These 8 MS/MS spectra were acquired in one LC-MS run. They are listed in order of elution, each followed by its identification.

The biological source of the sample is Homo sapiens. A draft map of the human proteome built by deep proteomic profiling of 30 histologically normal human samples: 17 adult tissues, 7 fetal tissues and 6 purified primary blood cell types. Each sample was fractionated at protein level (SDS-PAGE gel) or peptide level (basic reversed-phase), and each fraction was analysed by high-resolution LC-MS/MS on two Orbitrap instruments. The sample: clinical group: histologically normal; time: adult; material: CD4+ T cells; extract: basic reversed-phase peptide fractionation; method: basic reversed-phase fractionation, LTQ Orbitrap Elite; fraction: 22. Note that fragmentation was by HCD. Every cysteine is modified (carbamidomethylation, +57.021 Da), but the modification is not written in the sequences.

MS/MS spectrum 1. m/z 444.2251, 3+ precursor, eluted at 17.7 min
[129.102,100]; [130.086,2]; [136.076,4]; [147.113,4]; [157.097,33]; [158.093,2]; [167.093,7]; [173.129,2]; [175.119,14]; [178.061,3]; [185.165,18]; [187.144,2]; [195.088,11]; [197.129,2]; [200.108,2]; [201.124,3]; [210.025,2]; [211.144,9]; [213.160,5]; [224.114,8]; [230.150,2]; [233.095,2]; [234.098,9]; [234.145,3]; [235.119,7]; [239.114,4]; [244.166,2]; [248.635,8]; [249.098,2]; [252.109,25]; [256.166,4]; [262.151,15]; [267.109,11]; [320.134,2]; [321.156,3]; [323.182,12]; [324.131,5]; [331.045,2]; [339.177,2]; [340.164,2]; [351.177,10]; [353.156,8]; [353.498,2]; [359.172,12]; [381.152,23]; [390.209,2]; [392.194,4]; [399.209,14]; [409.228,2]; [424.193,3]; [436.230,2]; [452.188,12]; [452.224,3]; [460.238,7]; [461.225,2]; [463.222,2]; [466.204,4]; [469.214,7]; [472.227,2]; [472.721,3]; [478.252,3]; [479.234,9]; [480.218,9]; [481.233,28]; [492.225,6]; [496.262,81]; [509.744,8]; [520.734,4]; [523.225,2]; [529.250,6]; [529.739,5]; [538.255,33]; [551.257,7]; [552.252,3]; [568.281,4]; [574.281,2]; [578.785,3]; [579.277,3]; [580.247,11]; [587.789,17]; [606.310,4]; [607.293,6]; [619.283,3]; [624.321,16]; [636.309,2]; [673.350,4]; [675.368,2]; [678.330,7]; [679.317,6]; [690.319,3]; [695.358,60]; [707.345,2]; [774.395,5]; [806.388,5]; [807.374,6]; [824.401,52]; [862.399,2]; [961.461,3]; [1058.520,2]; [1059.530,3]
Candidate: [+43.0058]-IVGGHEAQPHSR
Reliability: 99%
Calculated mass: 1329.6538 Da
Annotated peaks: a1 at 129.10 | b1 at 157.10 | y1-NH3 at 158.09 | int(GH-CO) at 167.09 | y1 at 175.12 | int(GH) at 195.09 | y3++ at 200.11 | int(PH) at 235.12 | int(HE-CO) at 239.11 | y4++ at 248.64 | int(HE-H2O) at 249.10 | int(GGH) at 252.11 | b2 at 256.17 | y2 at 262.15 | int(HE) at 267.11 | int(GHE) at 324.13 | y6-H2O++ at 339.18 | y9+++ at 340.16 | int(VGGH) at 351.18 | y10+++ at 359.17 | int(GGHE) at 381.15 | y11+++ at 392.19 | y3 at 399.21 | int(HEAQ) at 466.20 | y8-H2O++ at 472.23 | y8-NH3++ at 472.72 | y4-H2O at 478.25 | y4-NH3 at 479.23 | y8++ at 481.23 | y4 at 496.26 | y9++ at 509.74 | y10-H2O++ at 529.25 | y10-NH3++ at 529.74 | y10++ at 538.26 | y11-NH3++ at 579.28 | y11++ at 587.79 | y5-H2O at 606.31 | y5-NH3 at 607.29 | y5 at 624.32 | b6 at 636.31 | y6-NH3 at 678.33 | y6 at 695.36 | b7 at 707.35 | y7-H2O at 806.39 | y7-NH3 at 807.37 | y7 at 824.40 | y8 at 961.46

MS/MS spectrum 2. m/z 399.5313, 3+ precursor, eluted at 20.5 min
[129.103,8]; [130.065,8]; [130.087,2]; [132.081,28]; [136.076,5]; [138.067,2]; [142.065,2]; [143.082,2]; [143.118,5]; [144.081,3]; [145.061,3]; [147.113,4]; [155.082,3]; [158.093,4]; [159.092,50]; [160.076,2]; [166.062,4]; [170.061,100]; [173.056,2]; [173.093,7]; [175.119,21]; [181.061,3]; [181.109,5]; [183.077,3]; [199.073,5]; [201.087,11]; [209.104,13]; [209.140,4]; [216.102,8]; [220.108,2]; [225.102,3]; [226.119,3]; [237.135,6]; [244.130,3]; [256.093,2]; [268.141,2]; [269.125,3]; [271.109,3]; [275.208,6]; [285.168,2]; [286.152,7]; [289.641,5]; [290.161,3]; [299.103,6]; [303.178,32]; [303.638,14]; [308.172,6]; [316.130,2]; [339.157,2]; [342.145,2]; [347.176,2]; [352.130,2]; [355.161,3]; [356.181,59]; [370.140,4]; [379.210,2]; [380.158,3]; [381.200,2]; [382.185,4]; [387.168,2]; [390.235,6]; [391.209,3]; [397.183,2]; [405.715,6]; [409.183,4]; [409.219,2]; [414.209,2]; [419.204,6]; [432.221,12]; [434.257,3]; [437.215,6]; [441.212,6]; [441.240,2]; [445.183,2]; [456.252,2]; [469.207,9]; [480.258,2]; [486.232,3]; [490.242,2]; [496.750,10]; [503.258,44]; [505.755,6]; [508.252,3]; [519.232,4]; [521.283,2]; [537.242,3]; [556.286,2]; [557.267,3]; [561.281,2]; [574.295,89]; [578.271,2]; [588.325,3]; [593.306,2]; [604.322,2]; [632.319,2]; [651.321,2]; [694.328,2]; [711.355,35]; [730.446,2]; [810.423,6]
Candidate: WEAVHAAEQR
Reliability: 99%
Calculated mass: 1195.5734 Da
Annotated peaks: int(AA) at 143.08 | y1-NH3 at 158.09 | W immonium at 159.09 | int(EA-CO) at 173.09 | y1 at 175.12 | int(HA-CO) at 181.11 | int(EA-H2O) at 183.08 | int(EA) at 201.09 | int(HA) at 209.10 | int(VH-CO) at 209.14 | int(VH) at 237.14 | y2-H2O at 285.17 | y2-NH3 at 286.15 | y2 at 303.18 | int(AVH) at 308.17 | b2 at 316.13 | y6-H2O++ at 347.18 | y6++ at 356.18 | int(AVHA) at 379.21 | b3 at 387.17 | y7++ at 405.72 | int(HAAE) at 409.18 | y3-H2O at 414.21 | y3 at 432.22 | int(EAVH) at 437.22 | b4 at 486.23 | y9-H2O++ at 496.75 | y4 at 503.26 | y9++ at 505.76 | y5-H2O at 556.29 | y5-NH3 at 557.27 | y5 at 574.30 | b6 at 694.33 | y6 at 711.36 | y7 at 810.42

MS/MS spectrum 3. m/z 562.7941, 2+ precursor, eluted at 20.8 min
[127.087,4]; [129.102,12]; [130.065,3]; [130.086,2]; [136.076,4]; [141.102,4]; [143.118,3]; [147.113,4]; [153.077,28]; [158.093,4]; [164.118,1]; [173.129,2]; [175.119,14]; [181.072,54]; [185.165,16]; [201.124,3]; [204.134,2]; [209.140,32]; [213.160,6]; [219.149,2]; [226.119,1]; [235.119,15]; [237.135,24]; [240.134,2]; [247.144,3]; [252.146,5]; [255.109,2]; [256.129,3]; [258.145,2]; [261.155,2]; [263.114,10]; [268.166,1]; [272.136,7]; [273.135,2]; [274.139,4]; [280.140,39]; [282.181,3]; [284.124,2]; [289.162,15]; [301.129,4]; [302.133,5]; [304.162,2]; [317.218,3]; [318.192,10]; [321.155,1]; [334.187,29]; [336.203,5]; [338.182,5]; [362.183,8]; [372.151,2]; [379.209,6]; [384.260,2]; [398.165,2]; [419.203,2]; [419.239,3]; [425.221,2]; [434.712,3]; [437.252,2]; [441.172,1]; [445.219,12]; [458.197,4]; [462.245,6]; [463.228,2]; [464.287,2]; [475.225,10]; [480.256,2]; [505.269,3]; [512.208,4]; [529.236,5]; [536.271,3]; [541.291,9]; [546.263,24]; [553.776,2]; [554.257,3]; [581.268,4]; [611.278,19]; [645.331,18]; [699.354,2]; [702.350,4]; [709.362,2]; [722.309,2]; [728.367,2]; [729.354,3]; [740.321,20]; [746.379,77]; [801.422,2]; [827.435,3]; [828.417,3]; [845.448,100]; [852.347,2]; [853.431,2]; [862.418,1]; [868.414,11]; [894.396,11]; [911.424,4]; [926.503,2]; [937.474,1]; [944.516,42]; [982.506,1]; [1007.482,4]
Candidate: [+43.0058]-HVVTVAGENR
Reliability: 99%
Calculated mass: 1123.5734 Da
Annotated peaks: a1 at 153.08 | y1-NH3 at 158.09 | int(VT-CO) at 173.13 | y1 at 175.12 | b1 at 181.07 | int(VT) at 201.12 | a2 at 252.15 | y2-NH3 at 272.14 | b2 at 280.14 | y2 at 289.16 | int(AGEN) at 372.15 | b3 at 379.21 | y4-NH3 at 458.20 | b4-H2O at 462.25 | y4 at 475.23 | b4 at 480.26 | y5-NH3 at 529.24 | y5 at 546.26 | y6 at 645.33 | y7-H2O at 728.37 | y7-NH3 at 729.35 | y7 at 746.38 | y8-H2O at 827.44 | y8-NH3 at 828.42 | y8 at 845.45 | y9-H2O at 926.50 | y9 at 944.52

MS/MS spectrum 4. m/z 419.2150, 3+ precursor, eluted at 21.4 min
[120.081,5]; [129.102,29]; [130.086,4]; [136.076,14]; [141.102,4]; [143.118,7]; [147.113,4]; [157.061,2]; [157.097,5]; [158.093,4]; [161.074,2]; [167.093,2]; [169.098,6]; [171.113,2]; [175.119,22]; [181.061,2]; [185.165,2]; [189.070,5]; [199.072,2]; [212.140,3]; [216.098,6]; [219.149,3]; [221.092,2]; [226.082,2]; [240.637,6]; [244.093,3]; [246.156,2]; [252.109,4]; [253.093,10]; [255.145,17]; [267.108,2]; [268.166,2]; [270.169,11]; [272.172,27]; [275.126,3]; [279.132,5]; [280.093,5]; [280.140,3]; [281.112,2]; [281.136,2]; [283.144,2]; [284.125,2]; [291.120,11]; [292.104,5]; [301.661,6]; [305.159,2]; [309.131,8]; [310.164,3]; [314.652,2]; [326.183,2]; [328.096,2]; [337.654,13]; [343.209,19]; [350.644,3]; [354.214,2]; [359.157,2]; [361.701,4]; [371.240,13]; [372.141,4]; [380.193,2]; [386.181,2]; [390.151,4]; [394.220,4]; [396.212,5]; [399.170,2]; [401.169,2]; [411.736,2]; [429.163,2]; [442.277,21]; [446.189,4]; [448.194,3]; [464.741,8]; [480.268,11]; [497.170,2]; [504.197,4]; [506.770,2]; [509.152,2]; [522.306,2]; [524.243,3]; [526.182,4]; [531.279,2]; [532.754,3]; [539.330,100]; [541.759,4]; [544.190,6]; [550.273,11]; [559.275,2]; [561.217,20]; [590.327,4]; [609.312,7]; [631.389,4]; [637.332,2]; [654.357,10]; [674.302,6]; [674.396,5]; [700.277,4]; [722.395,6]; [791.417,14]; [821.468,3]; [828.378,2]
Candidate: [+43.0058]-LGNHHDPAVPR
Reliability: 99%
Calculated mass: 1254.6218 Da
Annotated peaks: a1 at 129.10 | int(PA-CO) at 141.10 | int(AV-CO) at 143.12 | b1 at 157.10 | y1-NH3 at 158.09 | int(PA) at 169.10 | int(AV) at 171.11 | y1 at 175.12 | int(NH) at 252.11 | int(HD) at 253.09 | y2-NH3 at 255.15 | int(PAV) at 268.17 | y5++ at 270.17 | y2 at 272.17 | int(HH) at 275.13 | int(DPA) at 284.13 | int(GNH) at 309.13 | y8+++ at 310.16 | b6-NH3++ at 350.64 | y3-NH3 at 354.21 | b6++ at 359.16 | y3 at 371.24 | int(HHD) at 390.15 | y7++ at 396.21 | b7-NH3++ at 399.17 | y4 at 442.28 | int(GNHH) at 446.19 | b4-NH3 at 448.19 | y8++ at 464.74 | int(NHHD) at 504.20 | y5-NH3 at 522.31 | b10-NH3++ at 532.75 | y5 at 539.33 | y10-NH3++ at 541.76 | y10++ at 550.27 | y6-NH3 at 637.33 | y6 at 654.36 | b6-NH3 at 700.28 | y7 at 791.42

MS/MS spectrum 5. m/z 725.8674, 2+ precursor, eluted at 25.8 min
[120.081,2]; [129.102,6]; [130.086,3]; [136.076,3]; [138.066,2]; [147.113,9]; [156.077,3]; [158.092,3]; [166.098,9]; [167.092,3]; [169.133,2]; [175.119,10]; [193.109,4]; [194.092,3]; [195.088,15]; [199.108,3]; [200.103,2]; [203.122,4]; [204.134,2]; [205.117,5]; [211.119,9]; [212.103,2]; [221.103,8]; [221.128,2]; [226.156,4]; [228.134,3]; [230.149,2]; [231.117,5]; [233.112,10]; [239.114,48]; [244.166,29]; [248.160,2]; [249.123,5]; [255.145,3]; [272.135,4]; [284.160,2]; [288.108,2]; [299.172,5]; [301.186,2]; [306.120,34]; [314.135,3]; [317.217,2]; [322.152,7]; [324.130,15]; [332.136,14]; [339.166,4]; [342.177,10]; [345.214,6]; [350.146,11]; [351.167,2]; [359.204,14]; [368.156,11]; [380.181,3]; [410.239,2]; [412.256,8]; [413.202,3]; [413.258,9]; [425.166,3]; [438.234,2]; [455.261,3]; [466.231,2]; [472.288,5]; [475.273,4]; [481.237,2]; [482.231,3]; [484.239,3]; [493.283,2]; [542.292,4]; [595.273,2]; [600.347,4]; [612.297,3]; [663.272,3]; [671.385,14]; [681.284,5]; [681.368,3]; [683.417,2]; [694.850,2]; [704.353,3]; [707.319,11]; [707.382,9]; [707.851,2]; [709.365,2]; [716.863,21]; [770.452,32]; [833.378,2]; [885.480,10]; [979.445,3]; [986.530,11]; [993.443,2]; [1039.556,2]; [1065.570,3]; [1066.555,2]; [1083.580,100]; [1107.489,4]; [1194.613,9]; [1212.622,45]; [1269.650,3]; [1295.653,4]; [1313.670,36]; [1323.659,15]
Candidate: HTEPTDVAQLPSR
Reliability: 99%
Calculated mass: 1449.7212 Da
Annotated peaks: y1-NH3 at 158.09 | y1 at 175.12 | int(PT) at 199.11 | int(AQ) at 200.10 | a2 at 211.12 | b2-H2O at 221.10 | b2 at 239.11 | int(VAQ) at 299.17 | int(PTD) at 314.14 | y3-NH3 at 342.18 | b3-H2O at 350.15 | y3 at 359.20 | b3 at 368.16 | int(AQLP) at 410.24 | int(VAQL) at 412.26 | int(PTDV) at 413.20 | y4-NH3 at 455.26 | y4 at 472.29 | int(PTDVA) at 484.24 | y10++ at 542.29 | y5 at 600.35 | int(PTDVAQ) at 612.30 | b6-H2O at 663.27 | y6 at 671.39 | b6 at 681.28 | p-H2O++ at 716.86 | y7 at 770.45 | b8-H2O at 833.38 | y8 at 885.48 | b9 at 979.45 | y9 at 986.53 | y10-H2O at 1065.57 | y10-NH3 at 1066.56 | y10 at 1083.58 | y11-H2O at 1194.61 | y11 at 1212.62 | y12-H2O at 1295.65 | y12 at 1313.67

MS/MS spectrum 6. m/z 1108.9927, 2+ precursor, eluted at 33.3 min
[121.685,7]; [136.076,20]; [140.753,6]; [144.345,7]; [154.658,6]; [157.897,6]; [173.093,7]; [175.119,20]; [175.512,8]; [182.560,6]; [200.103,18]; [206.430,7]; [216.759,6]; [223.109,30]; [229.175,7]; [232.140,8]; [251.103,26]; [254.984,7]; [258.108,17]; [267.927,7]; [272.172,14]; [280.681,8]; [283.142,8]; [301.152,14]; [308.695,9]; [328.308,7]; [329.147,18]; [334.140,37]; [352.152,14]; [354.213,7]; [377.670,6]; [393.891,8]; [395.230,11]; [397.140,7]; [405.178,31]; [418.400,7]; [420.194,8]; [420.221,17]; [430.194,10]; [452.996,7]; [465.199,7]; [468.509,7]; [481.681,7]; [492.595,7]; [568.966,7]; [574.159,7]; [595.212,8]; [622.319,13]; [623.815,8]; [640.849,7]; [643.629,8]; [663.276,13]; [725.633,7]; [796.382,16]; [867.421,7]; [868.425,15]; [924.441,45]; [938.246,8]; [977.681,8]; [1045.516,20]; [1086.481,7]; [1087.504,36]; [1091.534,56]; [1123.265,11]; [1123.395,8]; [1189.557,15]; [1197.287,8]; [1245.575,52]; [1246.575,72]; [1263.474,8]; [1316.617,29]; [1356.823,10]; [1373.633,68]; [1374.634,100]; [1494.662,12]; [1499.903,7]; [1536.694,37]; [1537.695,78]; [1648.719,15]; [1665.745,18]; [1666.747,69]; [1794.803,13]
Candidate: SYTAQEYGAGTYGASSTTSTGR via the M+1 peak
Reliability: 90%
Calculated mass: 2214.9665 Da
Annotated peaks: Y immonium at 136.08 | y1 at 175.12 | a2 at 223.11 | y2 at 232.14 | b2 at 251.10 | int(TAQ-H2O) at 283.14 | int(TAQ) at 301.15 | int(AQE) at 329.15 | b3-H2O at 334.14 | b3 at 352.15 | b4-H2O at 405.18 | y4 at 420.22 | int(TAQE) at 430.19 | y6 at 622.32 | y8 at 796.38 | y9 at 867.42 | y9 isotope at 868.43 | y10 at 924.44 | y11 at 1087.50 | y13 at 1245.58 | y13 isotope at 1246.58 | y14 at 1316.62 | y15 at 1373.63 | y15 isotope at 1374.63 | y16 at 1536.69 | y16 isotope at 1537.70 | y17-NH3 at 1648.72 | y17 at 1665.75 | y17 isotope at 1666.75

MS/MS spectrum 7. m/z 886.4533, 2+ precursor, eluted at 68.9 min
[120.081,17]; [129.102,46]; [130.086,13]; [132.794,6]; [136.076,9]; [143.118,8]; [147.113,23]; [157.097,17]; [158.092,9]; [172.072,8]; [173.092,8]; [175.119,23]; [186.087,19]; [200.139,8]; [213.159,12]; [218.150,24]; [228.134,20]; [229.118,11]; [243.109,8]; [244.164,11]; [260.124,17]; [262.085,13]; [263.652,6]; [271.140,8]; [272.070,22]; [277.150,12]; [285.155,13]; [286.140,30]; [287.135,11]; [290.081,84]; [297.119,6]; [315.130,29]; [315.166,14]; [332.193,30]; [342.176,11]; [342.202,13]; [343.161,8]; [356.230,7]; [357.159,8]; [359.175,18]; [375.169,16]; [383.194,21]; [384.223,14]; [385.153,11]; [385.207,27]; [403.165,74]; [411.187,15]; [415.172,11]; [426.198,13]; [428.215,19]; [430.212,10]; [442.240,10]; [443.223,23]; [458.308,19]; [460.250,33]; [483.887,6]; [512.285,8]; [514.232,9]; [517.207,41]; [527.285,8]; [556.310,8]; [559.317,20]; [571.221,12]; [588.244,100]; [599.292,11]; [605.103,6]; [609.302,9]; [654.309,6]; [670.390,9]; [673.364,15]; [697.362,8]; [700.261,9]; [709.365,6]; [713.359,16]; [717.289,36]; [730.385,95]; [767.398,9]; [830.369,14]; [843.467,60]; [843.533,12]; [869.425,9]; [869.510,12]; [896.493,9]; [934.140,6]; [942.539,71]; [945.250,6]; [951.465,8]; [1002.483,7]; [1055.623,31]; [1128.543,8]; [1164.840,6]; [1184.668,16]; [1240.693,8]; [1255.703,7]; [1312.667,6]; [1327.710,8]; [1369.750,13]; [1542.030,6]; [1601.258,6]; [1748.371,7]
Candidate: [+43.0058]-DMLNAEIVLGNVQNAK
Reliability: 99%
Calculated mass: 1770.8934 Da
Annotated peaks: y1-H2O at 129.10 | y1-NH3 at 130.09 | y1 at 147.11 | int(NA-CO) at 158.09 | int(GN) at 172.07 | int(NA) at 186.09 | y2-H2O at 200.14 | int(IV) at 213.16 | y2 at 218.15 | int(LN) at 228.13 | int(QN) at 243.11 | a2 at 262.09 | int(GNV) at 271.14 | b2-H2O at 272.07 | int(LGN) at 285.16 | b2 at 290.08 | int(NAE-H2O) at 297.12 | int(NAE) at 315.13 | y3-NH3 at 315.17 | y3 at 332.19 | int(NVQ) at 342.18 | int(EIV) at 342.20 | int(MLN) at 359.18 | a3 at 375.17 | int(VLGN) at 384.22 | b3-H2O at 385.15 | b3 at 403.17 | int(LNAE) at 428.22 | int(MLNA) at 430.21 | y4-H2O at 442.24 | y4-NH3 at 443.22 | y4 at 460.25 | b4 at 517.21 | y5 at 559.32 | b5-NH3 at 571.22 | b5 at 588.24 | y6 at 673.36 | b6-NH3 at 700.26 | y7-NH3 at 713.36 | b6 at 717.29 | y7 at 730.39 | b7 at 830.37 | y8 at 843.47 | y9 at 942.54 | y10 at 1055.62 | y11 at 1184.67 | y12 at 1255.70 | b12 at 1312.67 | y13 at 1369.75

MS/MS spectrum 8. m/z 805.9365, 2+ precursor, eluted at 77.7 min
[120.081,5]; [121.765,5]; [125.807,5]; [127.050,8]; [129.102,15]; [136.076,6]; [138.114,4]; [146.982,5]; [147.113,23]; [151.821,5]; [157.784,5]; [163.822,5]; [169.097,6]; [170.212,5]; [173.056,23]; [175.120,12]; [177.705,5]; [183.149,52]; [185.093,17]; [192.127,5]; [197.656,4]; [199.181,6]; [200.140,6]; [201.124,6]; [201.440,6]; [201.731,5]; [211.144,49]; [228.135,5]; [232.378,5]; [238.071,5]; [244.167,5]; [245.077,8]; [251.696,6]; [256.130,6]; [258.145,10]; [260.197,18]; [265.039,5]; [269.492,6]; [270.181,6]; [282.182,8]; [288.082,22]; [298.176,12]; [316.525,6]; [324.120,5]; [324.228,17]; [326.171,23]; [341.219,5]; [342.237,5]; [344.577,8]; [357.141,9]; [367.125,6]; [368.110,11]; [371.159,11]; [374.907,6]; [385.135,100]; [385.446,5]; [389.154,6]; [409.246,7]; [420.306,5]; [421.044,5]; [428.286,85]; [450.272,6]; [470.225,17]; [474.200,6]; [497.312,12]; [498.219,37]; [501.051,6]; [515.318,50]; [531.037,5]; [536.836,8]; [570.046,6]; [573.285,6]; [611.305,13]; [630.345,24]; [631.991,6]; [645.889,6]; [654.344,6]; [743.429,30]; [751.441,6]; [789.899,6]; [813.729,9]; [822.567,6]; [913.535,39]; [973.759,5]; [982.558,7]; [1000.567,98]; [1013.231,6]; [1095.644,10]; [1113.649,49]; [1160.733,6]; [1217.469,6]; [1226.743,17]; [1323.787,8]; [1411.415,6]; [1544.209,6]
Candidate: [+43.0058]-EDPLLSGLLDSPALK
Reliability: 99%
Calculated mass: 1609.8563 Da
Annotated peaks: y1-H2O at 129.10 | y1 at 147.11 | int(PA) at 169.10 | b1 at 173.06 | int(PL-CO) at 183.15 | int(SP) at 185.09 | int(LS) at 201.12 | int(PL) at 211.14 | int(SPA) at 256.13 | int(LSG) at 258.15 | y2 at 260.20 | int(PAL) at 282.18 | b2 at 288.08 | int(PLL) at 324.23 | int(DPL) at 326.17 | a3 at 357.14 | b3-H2O at 367.13 | b3 at 385.14 | y4 at 428.29 | a4 at 470.23 | y5-H2O at 497.31 | b4 at 498.22 | y5 at 515.32 | b5 at 611.31 | y6 at 630.35 | y7 at 743.43 | y9 at 913.54 | y10-H2O at 982.56 | y10 at 1000.57 | y11-H2O at 1095.64 | y11 at 1113.65 | y12 at 1226.74 | y13 at 1323.79